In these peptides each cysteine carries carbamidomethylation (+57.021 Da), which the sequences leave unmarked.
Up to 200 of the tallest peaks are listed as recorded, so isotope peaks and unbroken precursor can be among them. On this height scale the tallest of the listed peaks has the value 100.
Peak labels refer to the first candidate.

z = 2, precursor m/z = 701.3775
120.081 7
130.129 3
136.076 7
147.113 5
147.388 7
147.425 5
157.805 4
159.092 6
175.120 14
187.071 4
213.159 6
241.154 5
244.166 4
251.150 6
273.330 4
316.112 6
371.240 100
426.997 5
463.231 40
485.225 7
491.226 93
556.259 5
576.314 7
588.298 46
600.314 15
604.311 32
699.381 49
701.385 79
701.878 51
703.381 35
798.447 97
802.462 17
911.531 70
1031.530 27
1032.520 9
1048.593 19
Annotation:
mz,ion
175.120,y1+ +R
371.240,y3+ +PV
600.314,y5+ +ND
699.381,y6+ +V
798.447,y7+ +V
911.531,y8+ +L
1048.593,y9+ +H
491.226,b4+
604.311,b5+ +L
703.381,b6+ +V
802.462,b7+ +V
1031.530,b9+ +ND
463.231,a4+
576.314,a5+
701.385,p++
213.159,int. LV
251.150,int. IH
Peptide: [-17.0265]-QEIHLVVNDPVR
Match probability: 0.99
Mods: cyclisation to pyroglutamate on the N-terminus; Formula: C62H100N18O19; Theoretical neutral mass: 1400.7412 Da; Bonds covered: 7 of 11; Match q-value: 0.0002; Neutral mass: 1400.740 Da; Order taken from the database: Q1-I3, N8-D9, P10-V11

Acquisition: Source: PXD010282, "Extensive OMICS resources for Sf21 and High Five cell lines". The study's record names Spodoptera frugiperda and Trichoplusia ni. Sample conditions: strain: High Five; material: cells; extract: tryptic peptides, high pH reversed-phase prefractionated; method: MaxQuant Andromeda peak list, HCD FTMS. Cleavage enzyme: trypsin. The software merged each recognised isotope cluster into one peak at charge 1.